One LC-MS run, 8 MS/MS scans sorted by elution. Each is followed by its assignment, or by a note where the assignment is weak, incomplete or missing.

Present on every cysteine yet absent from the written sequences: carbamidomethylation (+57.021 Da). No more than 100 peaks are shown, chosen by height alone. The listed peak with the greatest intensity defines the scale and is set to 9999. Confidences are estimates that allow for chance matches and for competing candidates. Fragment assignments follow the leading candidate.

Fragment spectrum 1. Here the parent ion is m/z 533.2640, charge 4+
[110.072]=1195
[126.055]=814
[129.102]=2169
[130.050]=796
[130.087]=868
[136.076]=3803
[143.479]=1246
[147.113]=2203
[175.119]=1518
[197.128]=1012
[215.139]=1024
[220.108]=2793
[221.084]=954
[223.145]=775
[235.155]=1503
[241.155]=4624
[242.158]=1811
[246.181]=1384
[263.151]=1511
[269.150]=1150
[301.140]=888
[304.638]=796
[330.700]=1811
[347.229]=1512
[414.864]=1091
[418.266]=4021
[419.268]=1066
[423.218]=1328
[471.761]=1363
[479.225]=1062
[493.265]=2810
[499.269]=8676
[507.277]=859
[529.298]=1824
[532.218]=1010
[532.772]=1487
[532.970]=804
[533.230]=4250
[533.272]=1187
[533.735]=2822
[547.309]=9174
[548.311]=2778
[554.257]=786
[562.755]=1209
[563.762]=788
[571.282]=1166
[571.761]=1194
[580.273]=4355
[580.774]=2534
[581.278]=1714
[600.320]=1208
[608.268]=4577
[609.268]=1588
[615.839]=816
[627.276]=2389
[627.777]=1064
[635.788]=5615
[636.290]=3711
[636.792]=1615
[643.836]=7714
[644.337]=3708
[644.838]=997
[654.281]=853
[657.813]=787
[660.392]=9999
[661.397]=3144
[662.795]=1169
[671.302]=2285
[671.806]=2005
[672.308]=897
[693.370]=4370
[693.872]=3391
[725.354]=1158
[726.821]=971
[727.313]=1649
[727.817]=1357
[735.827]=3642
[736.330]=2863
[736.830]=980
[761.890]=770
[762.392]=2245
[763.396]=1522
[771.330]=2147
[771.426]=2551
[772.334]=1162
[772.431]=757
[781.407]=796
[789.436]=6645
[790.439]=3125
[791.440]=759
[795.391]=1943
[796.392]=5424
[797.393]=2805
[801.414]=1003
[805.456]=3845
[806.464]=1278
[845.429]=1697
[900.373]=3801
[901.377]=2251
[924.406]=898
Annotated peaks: 147.113 [y1+]; 246.181 [y2+]; 347.229 [y3+]; 418.266 [y4+]; 547.309 [y5+]; 660.392 [y6+]; 330.700 [y6++]; 789.436 [y7+]; 615.839 [y11++]; 761.890 [y13++]; 263.151 [b2+]; 479.225 [b4+]; 608.268 [b5+]; 304.638 [b5++]; 771.330 [b6+]; 900.373 [b7+]; 571.761 [b9++]; 635.788 [b10++]; 671.302 [b11++]; 735.827 [b12++]; 129.102 [y1-H2O+]; 130.087 [y1-NH3+]; 529.298 [y5-H2O+]; 771.426 [y7-H2O+]; 562.755 [b9-H2O++]; 627.276 [b10-NH3++]; 662.795 [b11-NH3++]; 726.821 [b12-H2O++]; 727.313 [b12-NH3++]; 235.155 [a2+]; 580.273 [a5+]; 110.072 [immonium H]; 136.076 [immonium Y]; 419.268 [y4+ M+1]; 548.311 [y5+ M+1]; 581.278 [a5+ M+1]; 609.268 [b5+ M+1]; 627.777 [b10-NH3++ M+1]; 636.290 [b10++ M+1]; 636.792 [b10++ M+2]; 661.397 [y6+ M+1]; 671.806 [b11++ M+1]; 672.308 [b11++ M+2]; 727.817 [b12-NH3++ M+1]; 736.330 [b12++ M+1]; 736.830 [b12++ M+2]; 772.334 [b6+ M+1]; 772.431 [y7-H2O+ M+1]; 790.439 [y7+ M+1]; 791.440 [y7+ M+2]; 901.377 [b7+ M+1]
Peptide candidates: {"[Delta:H(2)C(2)]-VHSEEYEKNQAEIEATVK": 0.85}
Modifications: an acetaldehyde adduct on the N-terminus; Source protein: Mitotic chromosome and X-chromosome-associated protein mix-1 (mix-1, Q09591)

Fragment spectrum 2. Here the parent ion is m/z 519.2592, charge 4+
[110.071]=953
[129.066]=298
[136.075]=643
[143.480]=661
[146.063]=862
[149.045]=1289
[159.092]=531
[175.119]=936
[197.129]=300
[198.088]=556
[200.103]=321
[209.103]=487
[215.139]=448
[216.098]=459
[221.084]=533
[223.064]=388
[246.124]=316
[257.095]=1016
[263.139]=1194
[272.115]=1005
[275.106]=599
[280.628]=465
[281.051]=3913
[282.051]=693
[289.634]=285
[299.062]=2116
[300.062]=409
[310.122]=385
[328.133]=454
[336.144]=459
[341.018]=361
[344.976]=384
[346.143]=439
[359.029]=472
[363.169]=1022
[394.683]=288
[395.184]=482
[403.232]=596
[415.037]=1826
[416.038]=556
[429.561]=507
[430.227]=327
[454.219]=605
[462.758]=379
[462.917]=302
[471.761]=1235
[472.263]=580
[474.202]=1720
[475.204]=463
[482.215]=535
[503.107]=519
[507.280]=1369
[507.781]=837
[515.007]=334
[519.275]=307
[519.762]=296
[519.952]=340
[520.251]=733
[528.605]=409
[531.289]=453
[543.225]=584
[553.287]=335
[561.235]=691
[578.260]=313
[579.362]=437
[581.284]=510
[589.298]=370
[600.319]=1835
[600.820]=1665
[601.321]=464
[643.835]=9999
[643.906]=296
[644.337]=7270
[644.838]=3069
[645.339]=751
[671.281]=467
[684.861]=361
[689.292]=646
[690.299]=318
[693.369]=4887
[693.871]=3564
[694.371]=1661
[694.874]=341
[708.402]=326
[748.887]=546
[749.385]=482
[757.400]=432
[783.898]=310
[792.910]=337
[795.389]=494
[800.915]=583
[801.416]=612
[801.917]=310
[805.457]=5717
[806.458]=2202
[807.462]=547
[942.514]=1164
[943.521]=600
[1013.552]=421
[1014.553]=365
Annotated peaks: 175.119 [y1+]; 579.362 [y4+]; 708.402 [y5+]; 805.457 [y6+]; 403.232 [y6++]; 942.514 [y7+]; 471.761 [y7++]; 1013.552 [y8+]; 507.280 [y8++]; 600.319 [y9++]; 643.835 [y10++]; 429.561 [y10+++]; 693.369 [y11++]; 757.400 [y12++]; 800.915 [y13++]; 275.106 [b2+]; 346.143 [b3+]; 474.202 [b4+]; 561.235 [b5+]; 689.292 [b6+]; 462.758 [y7-H2O++]; 684.861 [y11-NH3++]; 748.887 [y12-NH3++]; 257.095 [b2-H2O+]; 328.133 [b3-H2O+]; 543.225 [b5-H2O+]; 671.281 [b6-H2O+]; 146.063 [a1+]; 515.007 [p-NH3++++]; 198.088 [int(QS-H2O)]; 200.103 [int(AQ)]; 209.103 [int(AH)]; 216.098 [int(QS)]; 395.184 [int(WAH)]; 482.215 [int(SWAH)]; 110.071 [immonium H]; 136.075 [immonium Y]; 159.092 [immonium W]; 472.263 [y7++ M+1]; 475.204 [b4+ M+1]; 507.781 [y8++ M+1]; 600.820 [y9++ M+1]; 601.321 [y9++ M+2]; 644.337 [y10++ M+1]; 644.838 [y10++ M+2]; 645.339 [y10++ M+3]; 690.299 [b6+ M+1]; 693.871 [y11++ M+1]; 694.371 [y11++ M+2]; 694.874 [y11++ M+3]; 749.385 [y12-NH3++ M+1]; 801.416 [y13++ M+1]; 801.917 [y13++ M+2]; 806.458 [y6+ M+1]; 807.462 [y6+ M+2]; 943.521 [y7+ M+1]; 1014.553 [y8+ M+1]
Peptide candidates: {"[Acetyl]-MTAQSQVSWAHPEYIKR": 0.80}

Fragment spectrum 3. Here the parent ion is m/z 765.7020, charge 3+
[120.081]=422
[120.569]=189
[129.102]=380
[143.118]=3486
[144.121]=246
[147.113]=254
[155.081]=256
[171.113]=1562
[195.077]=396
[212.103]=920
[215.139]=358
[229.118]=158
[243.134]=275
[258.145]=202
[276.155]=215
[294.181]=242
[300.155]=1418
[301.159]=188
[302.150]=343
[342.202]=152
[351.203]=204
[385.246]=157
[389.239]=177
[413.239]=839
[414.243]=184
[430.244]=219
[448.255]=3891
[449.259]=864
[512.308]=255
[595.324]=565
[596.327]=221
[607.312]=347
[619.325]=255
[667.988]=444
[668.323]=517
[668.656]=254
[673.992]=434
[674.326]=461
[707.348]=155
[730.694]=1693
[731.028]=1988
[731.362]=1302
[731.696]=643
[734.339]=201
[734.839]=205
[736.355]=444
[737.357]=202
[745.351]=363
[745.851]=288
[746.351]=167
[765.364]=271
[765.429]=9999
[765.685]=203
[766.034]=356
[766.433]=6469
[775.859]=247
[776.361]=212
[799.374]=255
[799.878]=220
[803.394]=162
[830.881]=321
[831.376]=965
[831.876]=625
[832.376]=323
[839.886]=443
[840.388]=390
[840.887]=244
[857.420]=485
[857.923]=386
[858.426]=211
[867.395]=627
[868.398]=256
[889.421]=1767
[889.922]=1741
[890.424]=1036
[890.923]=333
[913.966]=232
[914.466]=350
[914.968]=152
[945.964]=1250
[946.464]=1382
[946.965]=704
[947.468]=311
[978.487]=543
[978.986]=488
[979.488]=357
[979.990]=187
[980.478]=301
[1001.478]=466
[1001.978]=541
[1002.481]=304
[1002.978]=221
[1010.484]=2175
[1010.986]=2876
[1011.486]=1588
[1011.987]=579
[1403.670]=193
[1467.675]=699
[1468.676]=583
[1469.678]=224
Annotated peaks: -
Peptide candidates: no confident match

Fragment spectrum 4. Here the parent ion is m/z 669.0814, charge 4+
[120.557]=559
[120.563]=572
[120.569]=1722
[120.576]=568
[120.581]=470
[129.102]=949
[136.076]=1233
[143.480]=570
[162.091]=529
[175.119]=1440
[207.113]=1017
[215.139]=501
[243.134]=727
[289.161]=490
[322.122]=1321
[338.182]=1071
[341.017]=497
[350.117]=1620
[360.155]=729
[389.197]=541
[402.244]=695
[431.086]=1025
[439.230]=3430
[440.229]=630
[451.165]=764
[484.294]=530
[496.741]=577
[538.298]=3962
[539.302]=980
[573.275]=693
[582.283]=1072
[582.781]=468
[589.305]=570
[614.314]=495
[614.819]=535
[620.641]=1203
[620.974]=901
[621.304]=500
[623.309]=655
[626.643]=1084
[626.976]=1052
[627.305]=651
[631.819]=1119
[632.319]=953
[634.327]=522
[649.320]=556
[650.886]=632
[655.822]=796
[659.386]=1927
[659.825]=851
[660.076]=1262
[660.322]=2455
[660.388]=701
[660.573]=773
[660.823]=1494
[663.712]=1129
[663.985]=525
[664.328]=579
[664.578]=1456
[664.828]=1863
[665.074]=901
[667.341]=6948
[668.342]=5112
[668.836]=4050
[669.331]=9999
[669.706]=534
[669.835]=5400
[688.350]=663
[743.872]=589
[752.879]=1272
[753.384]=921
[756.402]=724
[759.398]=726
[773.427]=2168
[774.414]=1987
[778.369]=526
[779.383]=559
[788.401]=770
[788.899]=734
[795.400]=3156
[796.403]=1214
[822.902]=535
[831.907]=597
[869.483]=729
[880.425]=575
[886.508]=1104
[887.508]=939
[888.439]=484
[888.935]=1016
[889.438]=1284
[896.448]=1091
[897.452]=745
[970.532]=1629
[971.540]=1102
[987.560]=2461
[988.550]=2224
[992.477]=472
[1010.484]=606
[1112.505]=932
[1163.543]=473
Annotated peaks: 175.119 [y1+]; 338.182 [y2+]; 439.230 [y3+]; 538.298 [y4+]; 667.341 [y5+]; 795.400 [y6+]; 896.448 [y7+]; 1010.484 [y8+]; 889.438 [b15++]; 779.383 [b20+++]; 778.369 [y6-NH3+]; 389.197 [y6-H2O++]; 992.477 [y8-H2O+]; 496.741 [y8-H2O++]; 774.414 [b6-H2O+]; 623.309 [b10-H2O++]; 880.425 [b15-H2O++]; 664.578 [p-H2O++++]; 664.828 [p-NH3++++]; 136.076 [immonium Y]; 539.302 [y4+ M+1]; 665.074 [p-NH3++++ M+1]; 668.342 [y5+ M+1]; 796.403 [y6+ M+1]; 897.452 [y7+ M+1]
Peptide candidates: {"[Carbamyl]-SKKYELDQEVIEASNTQEVTYR": 0.30}

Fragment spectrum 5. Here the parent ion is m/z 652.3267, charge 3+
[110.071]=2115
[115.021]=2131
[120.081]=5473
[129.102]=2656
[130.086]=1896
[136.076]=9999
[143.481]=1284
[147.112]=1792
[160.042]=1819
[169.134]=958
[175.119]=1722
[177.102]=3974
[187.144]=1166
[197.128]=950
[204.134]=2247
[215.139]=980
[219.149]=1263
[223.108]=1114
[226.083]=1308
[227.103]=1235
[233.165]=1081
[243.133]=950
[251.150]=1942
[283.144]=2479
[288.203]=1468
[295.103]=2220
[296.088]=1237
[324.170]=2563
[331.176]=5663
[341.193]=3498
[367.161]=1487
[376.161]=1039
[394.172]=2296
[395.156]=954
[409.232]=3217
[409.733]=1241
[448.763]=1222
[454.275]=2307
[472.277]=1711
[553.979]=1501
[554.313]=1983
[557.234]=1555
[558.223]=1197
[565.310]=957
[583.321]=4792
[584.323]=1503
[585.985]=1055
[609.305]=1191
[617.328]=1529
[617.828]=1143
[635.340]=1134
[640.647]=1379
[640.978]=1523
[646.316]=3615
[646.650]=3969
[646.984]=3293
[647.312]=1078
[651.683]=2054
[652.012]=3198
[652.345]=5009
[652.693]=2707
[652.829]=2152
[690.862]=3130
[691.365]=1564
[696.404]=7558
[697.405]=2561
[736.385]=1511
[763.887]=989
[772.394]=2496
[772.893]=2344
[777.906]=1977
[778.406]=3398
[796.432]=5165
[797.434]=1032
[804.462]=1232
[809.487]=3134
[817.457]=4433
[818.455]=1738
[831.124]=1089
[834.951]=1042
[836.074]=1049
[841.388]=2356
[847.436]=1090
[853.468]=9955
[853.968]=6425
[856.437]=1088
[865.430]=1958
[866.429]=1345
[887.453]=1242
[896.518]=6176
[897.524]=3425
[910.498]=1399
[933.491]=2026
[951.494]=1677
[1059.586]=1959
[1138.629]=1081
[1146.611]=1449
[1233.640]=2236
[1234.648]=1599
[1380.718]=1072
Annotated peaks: 147.112 [y1+]; 204.134 [y2+]; 341.193 [y3+]; 454.275 [y4+]; 583.321 [y5+]; 696.404 [y6+]; 809.487 [y7+]; 896.518 [y8+]; 448.763 [y8++]; 1059.586 [y9+]; 1146.611 [y10+]; 1233.640 [y11+]; 617.328 [y11++]; 1380.718 [y12+]; 690.862 [y12++]; 772.394 [y13++]; 226.083 [b2+]; 129.102 [y1-H2O+]; 130.086 [y1-NH3+]; 324.170 [y3-NH3+]; 565.310 [y5-H2O+]; 763.887 [y13-NH3++]; 856.437 [y15-H2O++]; 295.103 [b3-H2O+]; 296.088 [b3-NH3+]; 394.172 [b4-H2O+]; 395.156 [b4-NH3+]; 557.234 [b5-H2O+]; 558.223 [b5-NH3+]; 646.316 [p-H2O+++]; 215.139 [int(LE-CO)]; 243.133 [int(LE)]; 251.150 [int(LH)]; 110.071 [immonium H]; 120.081 [immonium F]; 136.076 [immonium Y]; 584.323 [y5+ M+1]; 617.828 [y11++ M+1]; 646.650 [p-H2O+++ M+1]; 646.984 [p-H2O+++ M+2]; 691.365 [y12++ M+1]; 697.405 [y6+ M+1]; 772.893 [y13++ M+1]; 897.524 [y8+ M+1]; 1234.648 [y11+ M+1]
Peptide candidates: {"N[Ammonia-loss]QSVYFSSYSLLELHGK": 0.25, "NQ[Ammonia-loss]SVYFSSYSLLELHGK": 0.15}

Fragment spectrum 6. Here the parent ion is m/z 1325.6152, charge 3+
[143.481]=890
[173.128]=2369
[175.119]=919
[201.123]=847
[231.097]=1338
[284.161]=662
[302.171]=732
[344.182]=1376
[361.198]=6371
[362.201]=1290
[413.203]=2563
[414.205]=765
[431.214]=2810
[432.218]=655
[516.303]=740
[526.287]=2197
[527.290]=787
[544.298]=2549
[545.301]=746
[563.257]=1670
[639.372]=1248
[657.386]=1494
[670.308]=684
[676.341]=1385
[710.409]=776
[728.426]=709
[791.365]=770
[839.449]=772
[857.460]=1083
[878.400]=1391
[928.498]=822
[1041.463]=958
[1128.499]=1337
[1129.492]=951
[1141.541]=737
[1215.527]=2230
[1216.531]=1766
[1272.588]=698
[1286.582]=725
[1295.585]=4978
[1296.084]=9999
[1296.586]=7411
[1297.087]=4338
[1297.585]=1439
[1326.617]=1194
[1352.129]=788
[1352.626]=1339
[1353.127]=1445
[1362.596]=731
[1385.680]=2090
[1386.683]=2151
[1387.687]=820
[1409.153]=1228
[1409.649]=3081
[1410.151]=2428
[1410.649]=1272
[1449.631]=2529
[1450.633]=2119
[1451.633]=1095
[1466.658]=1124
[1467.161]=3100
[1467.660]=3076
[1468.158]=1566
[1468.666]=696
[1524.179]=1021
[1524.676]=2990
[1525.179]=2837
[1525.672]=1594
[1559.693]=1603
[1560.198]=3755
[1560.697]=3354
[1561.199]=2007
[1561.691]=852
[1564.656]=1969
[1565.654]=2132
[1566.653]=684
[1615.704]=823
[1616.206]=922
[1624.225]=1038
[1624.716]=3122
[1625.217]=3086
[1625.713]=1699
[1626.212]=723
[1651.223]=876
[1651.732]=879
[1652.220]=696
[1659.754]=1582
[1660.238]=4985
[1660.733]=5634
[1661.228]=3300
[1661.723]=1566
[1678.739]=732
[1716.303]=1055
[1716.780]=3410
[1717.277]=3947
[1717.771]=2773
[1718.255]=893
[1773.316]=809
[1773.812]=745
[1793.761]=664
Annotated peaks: 175.119 [y1+]; 361.198 [y2+]; 563.257 [y4+]; 676.341 [y5+]; 791.365 [y6+]; 878.400 [y7+]; 1041.463 [y8+]; 1128.499 [y9+]; 1215.527 [y10+]; 1362.596 [y11+]; 1449.631 [y12+]; 1564.656 [y13+]; 1295.585 [y22++]; 1352.129 [y23++]; 1409.153 [y24++]; 1466.658 [y25++]; 1524.179 [y26++]; 1559.693 [y27++]; 1624.225 [y28++]; 201.123 [b2+]; 302.171 [b3+]; 431.214 [b4+]; 544.298 [b5+]; 657.386 [b6+]; 728.426 [b7+]; 857.460 [b8+]; 928.498 [b9+]; 1272.588 [b12+]; 1385.680 [b13+]; 1286.582 [y22-H2O++]; 1615.704 [y28-NH3++]; 1651.223 [y29-NH3++]; 284.161 [b3-H2O+]; 413.203 [b4-H2O+]; 526.287 [b5-H2O+]; 639.372 [b6-H2O+]; 710.409 [b7-H2O+]; 839.449 [b8-H2O+]; 173.128 [a2+]; 516.303 [a5+]; 231.097 [int(TE)]; 344.182 [int(ITE)]; 670.308 [int(PSEQID)]; 362.201 [y2+ M+1]; 414.205 [b4-H2O+ M+1]; 432.218 [b4+ M+1]; 527.290 [b5-H2O+ M+1]; 545.301 [b5+ M+1]; 1216.531 [y10+ M+1]; 1296.084 [y22++ M+1]; 1296.586 [y22++ M+2]; 1297.087 [y22++ M+3]; 1352.626 [y23++ M+1]; 1353.127 [y23++ M+2]; 1386.683 [b13+ M+1]; 1387.687 [b13+ M+2]; 1409.649 [y24++ M+1]; 1410.151 [y24++ M+2]; 1410.649 [y24++ M+3]; 1450.633 [y12+ M+1]; 1451.633 [y12+ M+2]; 1467.161 [y25++ M+1]; 1467.660 [y25++ M+2]; 1468.158 [y25++ M+3]; 1524.676 [y26++ M+1]; 1525.179 [y26++ M+2]; 1525.672 [y26++ M+3]; 1560.198 [y27++ M+1]; 1560.697 [y27++ M+2]; 1561.199 [y27++ M+3]; 1565.654 [y13+ M+1]; 1566.653 [y13+ M+2]; 1616.206 [y28-NH3++ M+1]; 1624.716 [y28++ M+1]; 1625.217 [y28++ M+2]; 1625.713 [y28++ M+3]; 1651.732 [y29-NH3++ M+1]; 1652.220 [y29-NH3++ M+2]
Peptide candidates: {"SITEIIAEADN[Deamidated]NIPSEQIDKDIDSFSSYSDISDWR": 0.65, "SITEIIAEADNN[Deamidated]IPSEQIDKDIDSFSSYSDISDWR": 0.35}
Source protein: Condensin complex subunit 1 (dpy-28, Q9U2M1)

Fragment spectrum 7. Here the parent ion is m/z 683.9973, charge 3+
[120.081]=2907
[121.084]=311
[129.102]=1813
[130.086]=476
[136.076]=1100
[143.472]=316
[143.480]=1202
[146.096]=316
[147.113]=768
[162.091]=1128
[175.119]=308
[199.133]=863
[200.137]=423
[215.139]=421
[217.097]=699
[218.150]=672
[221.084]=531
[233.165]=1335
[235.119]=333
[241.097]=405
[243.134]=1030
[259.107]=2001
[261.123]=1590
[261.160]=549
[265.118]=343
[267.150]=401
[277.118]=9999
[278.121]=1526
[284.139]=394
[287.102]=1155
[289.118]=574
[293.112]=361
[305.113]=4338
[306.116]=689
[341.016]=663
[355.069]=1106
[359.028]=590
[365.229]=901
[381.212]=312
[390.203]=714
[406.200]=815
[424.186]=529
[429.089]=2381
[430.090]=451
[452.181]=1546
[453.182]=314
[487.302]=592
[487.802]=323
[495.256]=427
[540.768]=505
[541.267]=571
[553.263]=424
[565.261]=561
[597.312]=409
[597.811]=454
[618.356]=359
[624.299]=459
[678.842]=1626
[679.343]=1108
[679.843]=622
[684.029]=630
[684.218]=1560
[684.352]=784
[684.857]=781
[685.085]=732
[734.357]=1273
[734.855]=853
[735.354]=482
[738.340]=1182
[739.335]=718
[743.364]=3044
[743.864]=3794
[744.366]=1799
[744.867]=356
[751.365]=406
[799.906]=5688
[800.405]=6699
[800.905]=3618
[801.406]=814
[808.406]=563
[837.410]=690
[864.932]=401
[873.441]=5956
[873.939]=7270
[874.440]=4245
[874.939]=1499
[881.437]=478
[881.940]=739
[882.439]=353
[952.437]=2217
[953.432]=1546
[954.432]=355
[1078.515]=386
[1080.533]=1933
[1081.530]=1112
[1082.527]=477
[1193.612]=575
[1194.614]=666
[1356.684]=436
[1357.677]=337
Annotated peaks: 147.113 [y1+]; 218.150 [y2+]; 381.212 [y3+]; 495.256 [y4+]; 624.299 [y5+]; 738.340 [y6+]; 837.410 [y7+]; 952.437 [y8+]; 1080.533 [y9+]; 540.768 [y9++]; 1193.612 [y10+]; 597.312 [y10++]; 1356.684 [y11+]; 678.842 [y11++]; 743.364 [y12++]; 799.906 [y13++]; 873.441 [y14++]; 305.113 [b2+]; 452.181 [b3+]; 565.261 [b4+]; 129.102 [y1-H2O+]; 130.086 [y1-NH3+]; 734.357 [y12-H2O++]; 864.932 [y14-NH3++]; 287.102 [b2-H2O+]; 541.267 [b8-NH3++]; 277.118 [a2+]; 424.186 [a3+]; 215.139 [int(IE-CO)]; 233.165 [int(FI-CO)]; 243.134 [int(IE)]; 261.160 [int(FI)]; 265.118 [int(EY-CO)]; 293.112 [int(EY)]; 390.203 [int(FIE)]; 406.200 [int(IEY)]; 553.263 [int(FIEY)]; 120.081 [immonium F]; 136.076 [immonium Y]; 121.084 [immonium F M+1]; 278.121 [a2+ M+1]; 306.116 [b2+ M+1]; 453.182 [b3+ M+1]; 597.811 [y10++ M+1]; 679.343 [y11++ M+1]; 679.843 [y11++ M+2]; 734.855 [y12-H2O++ M+1]; 735.354 [y12-H2O++ M+2]; 743.864 [y12++ M+1]; 744.366 [y12++ M+2]; 744.867 [y12++ M+3]; 800.405 [y13++ M+1]; 800.905 [y13++ M+2]; 801.406 [y13++ M+3]; 873.939 [y14++ M+1]; 874.440 [y14++ M+2]; 874.939 [y14++ M+3]; 953.432 [y8+ M+1]; 954.432 [y8+ M+2]; 1081.530 [y9+ M+1]; 1082.527 [y9+ M+2]; 1194.614 [y10+ M+1]; 1357.677 [y11+ M+1]
Peptide candidates: {"[Acetyl]-DFFIEYLKDVNENYAK": 0.65}

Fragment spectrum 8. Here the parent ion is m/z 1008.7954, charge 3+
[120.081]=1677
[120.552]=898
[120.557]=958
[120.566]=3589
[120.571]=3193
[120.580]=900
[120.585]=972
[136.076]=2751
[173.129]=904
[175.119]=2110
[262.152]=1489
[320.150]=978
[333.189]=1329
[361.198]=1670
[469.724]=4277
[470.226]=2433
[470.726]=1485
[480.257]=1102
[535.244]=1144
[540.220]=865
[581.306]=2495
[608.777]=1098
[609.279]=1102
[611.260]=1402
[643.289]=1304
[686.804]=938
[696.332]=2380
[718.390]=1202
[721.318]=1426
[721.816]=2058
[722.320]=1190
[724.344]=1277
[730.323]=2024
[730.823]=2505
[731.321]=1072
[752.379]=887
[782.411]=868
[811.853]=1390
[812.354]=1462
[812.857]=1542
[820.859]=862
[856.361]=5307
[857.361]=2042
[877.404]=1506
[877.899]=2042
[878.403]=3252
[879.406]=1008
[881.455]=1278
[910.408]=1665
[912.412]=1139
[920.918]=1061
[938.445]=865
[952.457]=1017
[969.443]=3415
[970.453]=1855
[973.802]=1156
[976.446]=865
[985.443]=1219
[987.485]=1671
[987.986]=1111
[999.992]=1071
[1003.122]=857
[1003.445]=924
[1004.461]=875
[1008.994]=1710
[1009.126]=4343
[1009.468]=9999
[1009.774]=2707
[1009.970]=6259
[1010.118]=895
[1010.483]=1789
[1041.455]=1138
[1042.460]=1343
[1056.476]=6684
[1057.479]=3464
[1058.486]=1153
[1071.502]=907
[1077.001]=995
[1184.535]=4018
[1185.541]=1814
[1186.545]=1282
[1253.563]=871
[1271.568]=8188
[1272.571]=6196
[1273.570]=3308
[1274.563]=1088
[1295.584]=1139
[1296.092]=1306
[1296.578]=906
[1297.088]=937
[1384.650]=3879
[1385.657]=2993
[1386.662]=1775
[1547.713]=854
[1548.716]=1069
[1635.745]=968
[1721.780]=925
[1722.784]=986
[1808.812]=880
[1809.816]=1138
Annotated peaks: 175.119 [y1+]; 262.152 [y2+]; 333.189 [y3+]; 480.257 [y4+]; 581.306 [y5+]; 696.332 [y6+]; 856.361 [y7+]; 969.443 [y8+]; 1056.476 [y9+]; 1184.535 [y10+]; 1271.568 [y11+]; 1384.650 [y12+]; 1547.713 [y13+]; 1721.780 [y15+]; 1808.812 [y16+]; 320.150 [b6++]; 752.379 [b7+]; 938.445 [b9+]; 469.724 [b9++]; 535.244 [b10++]; 608.777 [b11++]; 820.859 [b15++]; 877.404 [b16++]; 920.918 [b17++]; 1253.563 [y11-H2O+]; 643.289 [b12-H2O++]; 686.804 [b13-H2O++]; 730.323 [b14-H2O++]; 811.853 [b15-H2O++]; 1003.122 [p-NH3+++]; 120.081 [immonium F]; 136.076 [immonium Y]; 470.226 [b9++ M+1]; 470.726 [b9++ M+2]; 609.279 [b11++ M+1]; 730.823 [b14-H2O++ M+1]; 731.321 [b14-H2O++ M+2]; 812.354 [b15-H2O++ M+1]; 812.857 [b15-H2O++ M+2]; 857.361 [y7+ M+1]; 877.899 [b16++ M+1]; 878.403 [b16++ M+2]; 970.453 [y8+ M+1]; 1057.479 [y9+ M+1]; 1058.486 [y9+ M+2]; 1185.541 [y10+ M+1]; 1186.545 [y10+ M+2]; 1272.571 [y11+ M+1]; 1273.570 [y11+ M+2]; 1274.563 [y11+ M+3]; 1385.657 [y12+ M+1]; 1386.662 [y12+ M+2]; 1548.716 [y13+ M+1]; 1722.784 [y15+ M+1]; 1809.816 [y16+ M+1]
Peptide candidates: {"M[Oxidation]ST[Dehydrated]LHALADMFSSSYLSQSLCDTFASR": 0.50, "M[Oxidation]S[Dehydrated]TLHALADMFSSSYLSQSLCDTFASR": 0.40}
Source protein: Condensin complex subunit 1 (dpy-28, Q9U2M1)

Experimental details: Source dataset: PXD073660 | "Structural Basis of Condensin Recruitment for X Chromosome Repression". Material from Caenorhabditis elegans was analysed. Experimental condition: treatment: BS3 cross-linking; dose: 0.5 mM BS3; extract: in-gel trypsin digest of cross-linked bands. Protease: trypsin. The mass spectrometer used for acquisition was Orbitrap Ascend.